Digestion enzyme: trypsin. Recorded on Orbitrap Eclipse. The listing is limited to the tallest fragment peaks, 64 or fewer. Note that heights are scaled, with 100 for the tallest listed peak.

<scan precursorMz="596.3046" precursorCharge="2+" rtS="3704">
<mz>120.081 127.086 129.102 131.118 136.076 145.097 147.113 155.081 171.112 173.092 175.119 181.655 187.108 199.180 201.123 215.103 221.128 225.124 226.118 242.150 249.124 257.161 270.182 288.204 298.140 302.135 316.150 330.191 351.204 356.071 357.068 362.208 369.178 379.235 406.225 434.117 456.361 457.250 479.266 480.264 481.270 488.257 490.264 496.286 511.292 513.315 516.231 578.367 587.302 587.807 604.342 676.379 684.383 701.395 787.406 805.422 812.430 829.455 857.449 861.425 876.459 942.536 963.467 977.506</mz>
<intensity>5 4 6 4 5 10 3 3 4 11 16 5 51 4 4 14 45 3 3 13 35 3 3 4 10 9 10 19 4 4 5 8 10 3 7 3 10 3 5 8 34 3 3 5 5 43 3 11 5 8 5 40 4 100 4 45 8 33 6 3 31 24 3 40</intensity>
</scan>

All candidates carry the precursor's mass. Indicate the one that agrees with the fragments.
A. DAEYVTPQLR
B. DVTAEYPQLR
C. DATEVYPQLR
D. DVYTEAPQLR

B fits best.

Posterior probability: 99%
What each peak is: {"175.119": "y1", "288.204": "y2", "513.315": "y4", "676.379": "y5", "805.422": "y6", "876.459": "y7", "977.506": "y8", "215.103": "b2", "316.150": "b3", "516.231": "b5", "496.286": "y4-NH3", "787.406": "y6-H2O", "298.140": "b3-H2O", "369.178": "b4-H2O", "187.108": "a2", "587.302": "parent-H2O^2", "302.135": "internal TAE", "136.076": "immonium Y"}
Apparently also in the isolation window: TFIQPSQTIR, charge 2, m/z 595.83; its peaks: b2 249.124, b3 362.208, b4 490.264, y5 604.342, y6 701.395, y7 829.455, y8 942.536